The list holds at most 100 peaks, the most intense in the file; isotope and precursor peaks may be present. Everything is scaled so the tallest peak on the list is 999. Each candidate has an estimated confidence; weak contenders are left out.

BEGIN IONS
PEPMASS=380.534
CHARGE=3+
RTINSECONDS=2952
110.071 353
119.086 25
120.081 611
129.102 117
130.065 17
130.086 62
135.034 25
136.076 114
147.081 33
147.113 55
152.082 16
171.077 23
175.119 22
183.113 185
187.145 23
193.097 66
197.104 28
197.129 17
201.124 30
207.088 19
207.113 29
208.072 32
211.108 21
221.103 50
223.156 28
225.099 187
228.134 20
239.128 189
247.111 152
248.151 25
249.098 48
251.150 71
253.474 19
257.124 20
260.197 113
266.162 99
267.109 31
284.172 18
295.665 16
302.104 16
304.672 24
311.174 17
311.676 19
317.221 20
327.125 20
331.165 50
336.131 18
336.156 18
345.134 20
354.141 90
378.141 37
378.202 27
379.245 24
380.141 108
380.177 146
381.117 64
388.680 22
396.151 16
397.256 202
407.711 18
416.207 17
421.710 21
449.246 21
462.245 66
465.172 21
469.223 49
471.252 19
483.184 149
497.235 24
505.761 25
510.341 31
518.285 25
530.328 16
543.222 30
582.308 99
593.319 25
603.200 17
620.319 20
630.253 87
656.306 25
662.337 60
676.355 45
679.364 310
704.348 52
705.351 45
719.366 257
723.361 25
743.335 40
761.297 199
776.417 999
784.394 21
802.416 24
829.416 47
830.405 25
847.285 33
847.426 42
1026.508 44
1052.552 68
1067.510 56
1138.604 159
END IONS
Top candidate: SHEEFLHKL, 0.99
Molecular formula: C52H78N14O15
Matched intensity: 29%
Bonds covered: 7 of 8
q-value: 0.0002
From protein: Dystonin (DST, Q03001)
Location: 3514-3522
Organism: Homo sapiens
Marked peaks: 110.071 (immonium H), 120.081 (immonium F), 197.104 (a2), 207.088 (b2-H2O), 225.099 (b2), 260.197 (y2), 336.131 (b3-H2O), 354.141 (b3), 378.141 (internal-HEE-H2O), 379.245 (y3-H2O), 396.151 (internal-HEE), 397.256 (y3), 449.246 (y7-H2O^2), 465.172 (b4-H2O), 483.184 (b4), 510.341 (y4), 543.222 (internal-HEEF), 630.253 (b5), 743.335 (b6), 1052.552 (y8)

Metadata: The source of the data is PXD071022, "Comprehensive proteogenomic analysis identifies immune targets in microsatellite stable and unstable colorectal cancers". This one is from Homo sapiens. Sample details: material: primary tumor tissue (colon); clinical group: colorectal adenocarcinoma; extract: HLA class I peptides (W6/32 immunoprecipitation). Proteolytic digestion was not part of the sample preparation. Acquired on Orbitrap Ascend.